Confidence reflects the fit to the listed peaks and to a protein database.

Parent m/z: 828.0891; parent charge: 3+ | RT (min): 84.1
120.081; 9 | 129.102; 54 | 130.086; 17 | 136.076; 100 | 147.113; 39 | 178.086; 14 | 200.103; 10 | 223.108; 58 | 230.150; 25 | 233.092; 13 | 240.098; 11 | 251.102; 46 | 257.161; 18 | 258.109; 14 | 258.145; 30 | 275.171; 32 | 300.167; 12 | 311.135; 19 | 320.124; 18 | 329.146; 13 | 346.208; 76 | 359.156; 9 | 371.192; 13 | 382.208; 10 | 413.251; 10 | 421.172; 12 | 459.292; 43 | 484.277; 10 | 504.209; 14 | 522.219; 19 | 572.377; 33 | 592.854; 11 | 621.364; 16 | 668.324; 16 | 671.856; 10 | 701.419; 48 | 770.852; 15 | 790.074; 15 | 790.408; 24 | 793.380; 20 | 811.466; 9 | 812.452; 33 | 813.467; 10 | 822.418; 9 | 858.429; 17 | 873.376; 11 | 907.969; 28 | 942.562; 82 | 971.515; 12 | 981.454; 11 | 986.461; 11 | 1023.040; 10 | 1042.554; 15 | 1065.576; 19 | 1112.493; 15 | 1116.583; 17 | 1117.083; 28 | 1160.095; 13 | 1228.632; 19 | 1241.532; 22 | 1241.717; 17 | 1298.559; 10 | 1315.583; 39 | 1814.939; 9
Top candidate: YSSTTKPESMEGK[+114.0429]IQELLAQK
P(correct): 99%
Calculated mass: 2481.2421 Da
Precursor mass error: +1.4 ppm
Share of listed intensity explained: 78%
Bond coverage: 14 of 20
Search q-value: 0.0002
From protein: Glutathione peroxidase (A0A0F7SFK9)
Observed mass: 2481.245 Da
Peak annotations: {"y1-H2O": 129.102, "y1-NH3": 130.086, "immonium Y": 136.076, "y1": 147.113, "int. AQ": 200.103, "a2": 223.108, "y4(2+)": 230.150, "b2-H2O": 233.092, "int. QE-H2O": 240.098, "b2": 251.102, "y2-H2O": 257.161, "int. QE": 258.109, "y2-NH3": 258.145, "y2": 275.171, "int. GK[+114.0429]": 300.167, "b3-H2O": 320.124, "y3": 346.208, "int. IQE": 371.192, "int. GK[+114.0429]I": 413.251, "b4-H2O": 421.172, "y4": 459.292, "int. IQEL": 484.277, "b5-H2O": 522.219, "y5": 572.377, "y9(2+)": 592.854, "y10(2+)": 621.364, "b6": 668.324, "y6": 701.419, "b13(2+)": 770.852, "y7-H2O": 811.466, "y7-NH3": 812.452, "precursor-NH3(3+)": 822.418, "y15(2+)": 907.969, "y8": 942.562, "b9": 981.454, "b10": 1112.493, "y19(2+)": 1116.583, "y19(2+) M+1": 1117.083, "y20(2+)": 1160.095, "b11": 1241.532, "y10": 1241.717, "b12": 1298.559, "y15": 1814.939}

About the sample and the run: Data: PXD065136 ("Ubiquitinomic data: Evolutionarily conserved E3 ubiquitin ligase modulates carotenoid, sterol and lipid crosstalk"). Organism: Phaffia rhodozyma. Conditions of this sample: strain: CBS 6938; genotype: wild type; material: cells; time: 12 h culture; extract: K-ε-GG ubiquitin remnant peptide enrichment. The enzyme used for digestion was trypsin. Spectra from Q Exactive HF-X, fragmentation method HCD.